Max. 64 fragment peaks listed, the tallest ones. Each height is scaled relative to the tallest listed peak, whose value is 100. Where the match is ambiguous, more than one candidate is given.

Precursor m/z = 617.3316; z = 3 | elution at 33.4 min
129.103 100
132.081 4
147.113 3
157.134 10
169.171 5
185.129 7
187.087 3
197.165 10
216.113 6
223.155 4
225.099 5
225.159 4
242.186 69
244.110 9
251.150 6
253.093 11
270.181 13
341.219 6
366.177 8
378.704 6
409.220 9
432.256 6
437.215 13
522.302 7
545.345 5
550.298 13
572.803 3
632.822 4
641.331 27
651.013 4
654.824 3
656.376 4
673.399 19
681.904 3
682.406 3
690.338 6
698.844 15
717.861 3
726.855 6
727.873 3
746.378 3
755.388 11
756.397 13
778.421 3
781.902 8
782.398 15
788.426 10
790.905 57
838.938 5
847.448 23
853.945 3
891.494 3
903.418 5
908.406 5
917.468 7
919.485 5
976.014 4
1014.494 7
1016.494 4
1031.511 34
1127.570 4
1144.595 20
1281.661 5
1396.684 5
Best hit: (cam)-VLAIDHLNEDQLREK (confidence 0.80) or something unlisted (confidence 0.20)
Explained peaks:
147.113 → y1
432.256 → y3
545.345 → y4
673.399 → y5
788.426 → y6
917.468 → y7
1031.511 → y8
1144.595 → y9
572.803 → y9^2
1281.661 → y10
641.331 → y10^2
1396.684 → y11
698.844 → y11^2
755.388 → y12^2
790.905 → y13^2
847.448 → y14^2
270.181 → b2
341.219 → b3
656.376 → y5-17
1014.494 → y8-17
1127.570 → y9-17
632.822 → y10-17^2
690.338 → y11-17^2
746.378 → y12-18^2
781.902 → y13-18^2
782.398 → y13-17^2
838.938 → y14-17^2
129.103 → a1
242.186 → a2
157.134 → internal LA-28
185.129 → internal LA
223.155 → internal HL-28
225.099 → internal DH-28
251.150 → internal HL
253.093 → internal DH
366.177 → internal IDH
437.215 → internal AIDH

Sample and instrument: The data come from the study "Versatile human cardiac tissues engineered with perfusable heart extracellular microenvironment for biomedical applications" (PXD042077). Taxonomy: Sus scrofa domesticus. Sample details: material: decellularized heart extracellular matrix hydrogel. The peptides result from digestion with trypsin. Spectra were acquired by HCD fragmentation; the instrument was Q Exactive HF.